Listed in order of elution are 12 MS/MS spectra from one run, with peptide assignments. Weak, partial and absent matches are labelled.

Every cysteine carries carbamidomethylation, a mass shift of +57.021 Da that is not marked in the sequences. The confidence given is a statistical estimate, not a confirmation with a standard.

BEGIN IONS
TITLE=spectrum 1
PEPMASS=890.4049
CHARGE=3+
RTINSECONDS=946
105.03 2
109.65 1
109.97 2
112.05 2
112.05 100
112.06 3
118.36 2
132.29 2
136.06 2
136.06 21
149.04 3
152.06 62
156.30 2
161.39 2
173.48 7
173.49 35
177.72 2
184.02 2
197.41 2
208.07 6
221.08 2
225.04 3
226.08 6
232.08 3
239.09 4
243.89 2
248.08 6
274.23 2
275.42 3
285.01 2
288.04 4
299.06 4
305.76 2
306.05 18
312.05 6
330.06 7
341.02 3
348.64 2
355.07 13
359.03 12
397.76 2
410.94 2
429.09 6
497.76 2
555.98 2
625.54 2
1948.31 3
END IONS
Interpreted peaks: -
Suggested sequence: no peptide assigned
Precursor neutral mass: 2668.193 Da

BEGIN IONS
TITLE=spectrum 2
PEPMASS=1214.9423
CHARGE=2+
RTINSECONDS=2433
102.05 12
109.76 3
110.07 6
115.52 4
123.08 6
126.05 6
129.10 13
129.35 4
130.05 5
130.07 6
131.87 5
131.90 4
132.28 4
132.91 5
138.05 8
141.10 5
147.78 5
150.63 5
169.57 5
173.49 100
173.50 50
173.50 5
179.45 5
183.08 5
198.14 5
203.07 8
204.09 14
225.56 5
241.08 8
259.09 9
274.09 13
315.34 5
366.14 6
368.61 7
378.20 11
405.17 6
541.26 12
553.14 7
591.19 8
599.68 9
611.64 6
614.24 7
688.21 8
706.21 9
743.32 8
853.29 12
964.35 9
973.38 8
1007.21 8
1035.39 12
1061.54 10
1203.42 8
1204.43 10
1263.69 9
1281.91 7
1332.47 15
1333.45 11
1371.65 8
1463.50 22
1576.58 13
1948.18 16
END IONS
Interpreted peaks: y4 378.20, y5 541.26, y7 743.32, y9 973.38, y11 1203.42, y12 1332.47, y13 1463.50, y14 1576.58, b2 203.07, b6 591.19, b7 706.21, b8 853.29, y1-H2O 129.10, b7-H2O 688.21, imm. E 102.05, y11 iso1 1204.43
Suggested sequence: DSGSDEDFLMEDDDDSDYGSSK
Posterior probability: 99%
Modifications: none
Molecular formula: C96H137N23O49S
Calculated mass: 2427.8656 Da
Mass error: +1.8 ppm
Precursor neutral mass: 2427.870 Da

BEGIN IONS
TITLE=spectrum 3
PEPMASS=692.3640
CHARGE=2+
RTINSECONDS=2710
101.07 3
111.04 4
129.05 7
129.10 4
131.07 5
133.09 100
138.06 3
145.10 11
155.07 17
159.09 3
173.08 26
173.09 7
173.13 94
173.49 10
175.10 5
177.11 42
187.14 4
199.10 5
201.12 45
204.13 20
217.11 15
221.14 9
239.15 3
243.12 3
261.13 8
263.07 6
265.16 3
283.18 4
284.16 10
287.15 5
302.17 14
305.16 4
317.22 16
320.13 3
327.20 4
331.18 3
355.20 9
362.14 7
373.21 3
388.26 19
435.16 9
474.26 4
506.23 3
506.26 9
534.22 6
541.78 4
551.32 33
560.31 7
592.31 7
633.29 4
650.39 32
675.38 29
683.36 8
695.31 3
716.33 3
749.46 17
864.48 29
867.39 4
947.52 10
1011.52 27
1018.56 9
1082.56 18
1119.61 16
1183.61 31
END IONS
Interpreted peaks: y9 1011.52, y9++ 506.26, y10 1082.56, y10++ 541.78, y11 1183.61, y11++ 592.31, b2 201.12, b3 302.17, b4 373.21, y3-H2O 331.18, y9-CH4SO 947.52, y9-CH4SO++ 474.26, y10-CH4SO 1018.56, y11-CH4SO 1119.61, y11-CH4SO++ 560.31, b3-H2O 284.16, b4-H2O 355.20, a2 173.13, p-H2O++ 683.36
Suggested sequence: SLTATILTM(+15.99)SSSR
Posterior probability: 30%
Precursor neutral mass: 1382.713 Da

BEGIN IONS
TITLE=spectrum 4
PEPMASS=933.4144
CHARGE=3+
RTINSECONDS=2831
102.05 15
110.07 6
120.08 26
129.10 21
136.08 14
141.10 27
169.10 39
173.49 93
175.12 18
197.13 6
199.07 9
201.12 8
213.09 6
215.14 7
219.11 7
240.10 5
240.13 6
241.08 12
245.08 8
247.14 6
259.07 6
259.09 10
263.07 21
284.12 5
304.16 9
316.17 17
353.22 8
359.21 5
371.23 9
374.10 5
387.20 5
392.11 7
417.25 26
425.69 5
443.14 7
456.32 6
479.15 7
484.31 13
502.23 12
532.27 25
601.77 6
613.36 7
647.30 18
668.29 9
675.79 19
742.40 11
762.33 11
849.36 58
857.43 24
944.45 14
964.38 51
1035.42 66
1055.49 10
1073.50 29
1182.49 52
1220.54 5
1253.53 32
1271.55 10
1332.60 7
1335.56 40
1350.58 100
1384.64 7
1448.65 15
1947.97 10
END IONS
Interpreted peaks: y1 175.12, y2 304.16, y3 417.25, y4 532.27, y5 647.30, y6 762.33, y7 849.36, y8 964.38, y9 1035.42, y10 1182.49, y11 1253.53, y12 1350.58, y12++ 675.79, b3 371.23, b4 484.31, b5 613.36, b6 742.40, b7 857.43, b8 944.45, b9 1073.50, b10 1220.54, b11 1335.56, b11++ 668.29, b12 1448.65, b3-H2O 353.22, b9-H2O 1055.49, b10-H2O++ 601.77, b12-CH4SO 1384.64, a4 456.32, PA-CO internal 141.10, PA internal 169.10, AF internal 219.11, EE-H2O internal 241.08, ED internal 245.08, EE internal 259.09, M(+15.99)D internal 263.07, PAF internal 316.17, EM(+15.99)D-H2O internal 374.10, PAFA internal 387.20, EM(+15.99)D internal 392.11, DSEM(+15.99) internal 479.15, PAFAD internal 502.23, imm. E 102.05, imm. F 120.08
Suggested sequence: KLELEEDSEM(+15.99)DLPAFADSDDDLER
Posterior probability: 99%
Modifications: oxidation on M10
Molecular formula: C116H180N28O50S
Calculated mass: 2797.2124 Da
Mass error: +3.2 ppm
Precursor neutral mass: 2797.221 Da

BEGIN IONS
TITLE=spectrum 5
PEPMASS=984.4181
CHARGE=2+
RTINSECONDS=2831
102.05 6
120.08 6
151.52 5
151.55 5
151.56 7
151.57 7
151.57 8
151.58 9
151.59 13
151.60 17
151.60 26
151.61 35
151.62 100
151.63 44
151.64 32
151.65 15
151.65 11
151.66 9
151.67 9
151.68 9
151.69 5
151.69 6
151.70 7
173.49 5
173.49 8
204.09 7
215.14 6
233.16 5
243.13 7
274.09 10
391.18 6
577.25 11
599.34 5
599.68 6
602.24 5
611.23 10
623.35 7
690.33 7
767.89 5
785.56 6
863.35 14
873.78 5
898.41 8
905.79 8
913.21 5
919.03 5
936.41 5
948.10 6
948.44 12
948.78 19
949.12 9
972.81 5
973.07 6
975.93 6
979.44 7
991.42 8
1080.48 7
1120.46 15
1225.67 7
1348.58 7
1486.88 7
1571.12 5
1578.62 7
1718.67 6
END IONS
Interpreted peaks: y3 391.18, y5 577.25, y6 690.33, y9 991.42, y10 1120.46, y12 1348.58, y14 1578.62, y15++ 863.35, b2 243.13, b5-H2O 602.24, a1 102.05, a2 215.14, imm. F 120.08
Suggested sequence: EIFDDDLEDDALDADEK
Posterior probability: 90%
Modifications: none
Molecular formula: C82H122N18O38
Calculated mass: 1966.8167 Da
Mass error: +2.5 ppm
Precursor neutral mass: 1966.822 Da

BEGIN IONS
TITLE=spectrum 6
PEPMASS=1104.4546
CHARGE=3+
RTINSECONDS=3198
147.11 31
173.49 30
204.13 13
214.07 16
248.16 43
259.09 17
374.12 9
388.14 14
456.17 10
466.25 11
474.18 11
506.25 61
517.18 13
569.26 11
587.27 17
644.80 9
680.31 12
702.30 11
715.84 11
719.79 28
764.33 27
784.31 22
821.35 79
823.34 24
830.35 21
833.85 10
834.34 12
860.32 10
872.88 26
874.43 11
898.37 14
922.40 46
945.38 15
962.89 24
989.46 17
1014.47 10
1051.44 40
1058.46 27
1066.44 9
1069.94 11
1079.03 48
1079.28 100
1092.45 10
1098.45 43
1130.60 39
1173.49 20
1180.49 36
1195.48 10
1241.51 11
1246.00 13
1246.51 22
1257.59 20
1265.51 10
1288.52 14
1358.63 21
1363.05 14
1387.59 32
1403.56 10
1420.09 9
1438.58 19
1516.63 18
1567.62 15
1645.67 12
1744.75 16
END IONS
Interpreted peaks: -
Suggested sequence: none found
Precursor neutral mass: 3310.342 Da

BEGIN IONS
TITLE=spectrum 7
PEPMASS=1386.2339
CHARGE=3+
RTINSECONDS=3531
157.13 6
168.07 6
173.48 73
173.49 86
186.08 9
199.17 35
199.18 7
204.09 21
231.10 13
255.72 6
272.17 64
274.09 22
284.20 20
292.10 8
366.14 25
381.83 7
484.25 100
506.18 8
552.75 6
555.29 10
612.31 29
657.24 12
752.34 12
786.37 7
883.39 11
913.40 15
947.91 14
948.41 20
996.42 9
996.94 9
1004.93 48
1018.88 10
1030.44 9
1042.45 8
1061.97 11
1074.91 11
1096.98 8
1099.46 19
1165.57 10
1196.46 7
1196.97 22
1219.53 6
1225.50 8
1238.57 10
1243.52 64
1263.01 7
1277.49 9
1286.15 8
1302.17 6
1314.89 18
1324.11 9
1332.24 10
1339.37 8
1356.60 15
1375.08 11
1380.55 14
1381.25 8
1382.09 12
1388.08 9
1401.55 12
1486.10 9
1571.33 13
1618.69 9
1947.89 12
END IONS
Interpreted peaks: y2 272.17, y4 484.25, y5 555.29, y6 612.31, y9 913.40, y10 1042.45, y11 1099.46, y13 1243.52, y14 1356.60, y15++ 752.34, y16 1618.69, y17++ 883.39, y18++ 947.91, y19++ 1004.93, y21++ 1096.98, b3 284.20, b7 786.37, b9 1030.44, y13-H2O 1225.50, y19-NH3++ 996.42, a2 157.13, p-NH3+++ 1380.55, y18++ iso1 948.41
Suggested sequence: ALVPEM(+15.99)EDEDEEDDSEDAINEFDFLGSGEDGEGAPDPR
Posterior probability: 90%
Modifications: oxidation on M6
Molecular formula: C171H250N42O77S
Calculated mass: 4155.6659 Da
Mass error: +3.4 ppm
Precursor neutral mass: 4155.680 Da

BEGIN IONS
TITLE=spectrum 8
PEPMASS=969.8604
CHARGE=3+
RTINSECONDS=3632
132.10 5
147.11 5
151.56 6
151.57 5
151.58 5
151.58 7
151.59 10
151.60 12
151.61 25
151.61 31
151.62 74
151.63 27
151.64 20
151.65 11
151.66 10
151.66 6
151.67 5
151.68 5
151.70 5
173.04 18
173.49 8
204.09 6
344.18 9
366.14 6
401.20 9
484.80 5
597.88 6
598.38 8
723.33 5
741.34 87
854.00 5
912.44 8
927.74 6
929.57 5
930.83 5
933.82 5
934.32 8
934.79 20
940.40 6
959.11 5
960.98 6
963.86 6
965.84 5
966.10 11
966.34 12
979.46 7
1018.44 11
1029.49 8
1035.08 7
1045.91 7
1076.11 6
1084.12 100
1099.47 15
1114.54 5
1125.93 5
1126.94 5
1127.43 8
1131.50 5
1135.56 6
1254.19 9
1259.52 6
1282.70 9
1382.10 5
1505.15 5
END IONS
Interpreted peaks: y3 344.18, y4 401.20, y8 741.34, b8++ 484.80, b10++ 597.88, b15++ 854.00, b19++ 1084.12, b23++ 1254.19, b24++ 1282.70, y8-H2O 723.33, p-H2O+++ 963.86, b10++ iso1 598.38
Suggested sequence: RITKLDQILLNGNNITM(+15.99)LVPGGEGPEV
Posterior probability: 60%
Precursor neutral mass: 2906.559 Da

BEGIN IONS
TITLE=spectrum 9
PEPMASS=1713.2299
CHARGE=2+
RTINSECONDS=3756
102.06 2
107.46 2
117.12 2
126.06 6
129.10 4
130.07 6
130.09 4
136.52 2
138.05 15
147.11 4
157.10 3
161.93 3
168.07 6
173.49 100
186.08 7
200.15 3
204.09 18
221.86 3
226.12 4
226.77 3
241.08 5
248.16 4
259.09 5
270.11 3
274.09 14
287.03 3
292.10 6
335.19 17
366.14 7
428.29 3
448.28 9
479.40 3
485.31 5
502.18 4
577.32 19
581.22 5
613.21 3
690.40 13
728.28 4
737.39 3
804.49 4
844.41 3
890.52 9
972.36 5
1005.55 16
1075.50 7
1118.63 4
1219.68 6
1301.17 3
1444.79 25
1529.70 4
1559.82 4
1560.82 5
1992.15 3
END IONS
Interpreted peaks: y1 147.11, y2 248.16, y3 335.19, y4 448.28, y5 577.32, y6 690.40, y8 890.52, y9 1005.55, y10 1118.63, y11 1219.68, y13 1444.79, y14 1559.82, y1-H2O 129.10, y1-NH3 130.09, b7-H2O 728.28, a1 102.06, y14 iso1 1560.82
Suggested sequence: EAEGTEEGGEEEDDEEMDPQTIDSLIELSTK
Posterior probability: 90%
Modifications: none
Molecular formula: C138H217N33O66S
Calculated mass: 3424.4359 Da
Mass error: +2.7 ppm
Precursor neutral mass: 3424.445 Da

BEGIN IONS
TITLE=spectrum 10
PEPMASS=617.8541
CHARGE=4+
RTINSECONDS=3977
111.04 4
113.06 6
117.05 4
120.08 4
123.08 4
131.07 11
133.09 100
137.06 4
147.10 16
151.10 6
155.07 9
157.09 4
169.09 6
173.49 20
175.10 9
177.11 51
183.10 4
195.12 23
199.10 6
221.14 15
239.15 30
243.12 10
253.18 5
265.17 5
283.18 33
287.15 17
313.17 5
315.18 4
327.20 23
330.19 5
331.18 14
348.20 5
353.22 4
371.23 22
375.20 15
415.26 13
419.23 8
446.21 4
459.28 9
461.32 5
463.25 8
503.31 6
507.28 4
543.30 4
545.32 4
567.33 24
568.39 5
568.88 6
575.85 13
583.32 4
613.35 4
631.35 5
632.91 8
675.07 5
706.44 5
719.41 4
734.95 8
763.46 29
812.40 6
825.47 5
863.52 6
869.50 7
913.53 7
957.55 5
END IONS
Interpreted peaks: y8++ 461.32, y10++ 568.39, y11++ 632.91, y12++ 706.44, y13++ 734.95, y14++ 763.46, y16++ 863.52, y19+++ 675.07, b4 446.21, b8-H2O 812.40, p-H2O++++ 613.35, imm. F 120.08, y10++ iso1 568.88
Suggested sequence: MSVQPTVSLGGFEITPPVVLRLK
Posterior probability: 90%
Modifications: none
Molecular formula: C113H190N28O31S
Calculated mass: 2467.3873 Da
Mass error: +0.0 ppm
Precursor neutral mass: 2467.387 Da

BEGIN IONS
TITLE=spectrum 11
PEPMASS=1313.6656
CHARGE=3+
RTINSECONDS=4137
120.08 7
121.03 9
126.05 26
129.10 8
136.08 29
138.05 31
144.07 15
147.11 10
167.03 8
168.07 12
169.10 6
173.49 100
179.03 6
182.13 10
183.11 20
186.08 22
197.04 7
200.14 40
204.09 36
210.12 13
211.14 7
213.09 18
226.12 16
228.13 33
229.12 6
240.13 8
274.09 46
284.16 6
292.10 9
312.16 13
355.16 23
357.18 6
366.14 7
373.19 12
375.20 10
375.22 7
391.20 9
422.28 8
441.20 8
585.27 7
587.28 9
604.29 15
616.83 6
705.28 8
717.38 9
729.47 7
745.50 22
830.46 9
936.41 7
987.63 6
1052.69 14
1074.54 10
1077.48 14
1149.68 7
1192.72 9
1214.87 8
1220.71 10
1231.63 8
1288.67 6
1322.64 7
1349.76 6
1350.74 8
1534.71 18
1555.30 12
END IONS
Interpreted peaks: y1 147.11, y3 375.22, y5 604.29, y6 717.38, y7 830.46, y9 1074.54, y11 1322.64, b2 228.13, b3 391.20, y1-H2O 129.10, b2-H2O 210.12, b3-H2O 373.19, b5-H2O 585.27, a2 200.14, PAA internal 240.13, PDV internal 312.16, PQE internal 355.16, PDVE internal 441.20, PDTFED internal 705.28, imm. F 120.08, imm. Y 136.08
Suggested sequence: QVYPDVEPGYLRPLIPAAAPQEPDTFEDIINDVEK
Posterior probability: 90%
Modifications: none
Molecular formula: C179H272N42O58
Calculated mass: 3937.9626 Da
Mass error: +3.1 ppm
Precursor neutral mass: 3937.975 Da

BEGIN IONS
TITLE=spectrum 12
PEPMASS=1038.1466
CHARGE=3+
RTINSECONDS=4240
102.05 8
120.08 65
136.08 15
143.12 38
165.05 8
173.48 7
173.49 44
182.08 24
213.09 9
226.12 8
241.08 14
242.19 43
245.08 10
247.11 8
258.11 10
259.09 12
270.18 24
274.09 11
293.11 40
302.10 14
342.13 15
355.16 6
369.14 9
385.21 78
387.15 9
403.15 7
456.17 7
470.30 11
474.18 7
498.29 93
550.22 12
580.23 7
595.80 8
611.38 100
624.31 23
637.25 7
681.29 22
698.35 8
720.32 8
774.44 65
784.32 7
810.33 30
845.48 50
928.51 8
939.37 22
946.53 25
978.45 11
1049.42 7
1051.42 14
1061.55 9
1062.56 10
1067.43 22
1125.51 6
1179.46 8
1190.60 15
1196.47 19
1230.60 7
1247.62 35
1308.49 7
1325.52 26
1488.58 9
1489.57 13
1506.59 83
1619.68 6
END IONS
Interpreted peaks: -
Suggested sequence: no peptide assigned
Precursor neutral mass: 3111.418 Da

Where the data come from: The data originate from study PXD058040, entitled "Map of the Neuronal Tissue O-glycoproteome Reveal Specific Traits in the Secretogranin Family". The sample was taken from Homo sapiens. Recorded for this sample: strain: SH-SY5Y; material: conditioned culture medium (secretome); genotype: wild type; medium: serum-free RPMI. The peptides come from proteins digested with trypsin. The mass spectrometer used was Orbitrap Fusion, with HCD as the fragmentation method.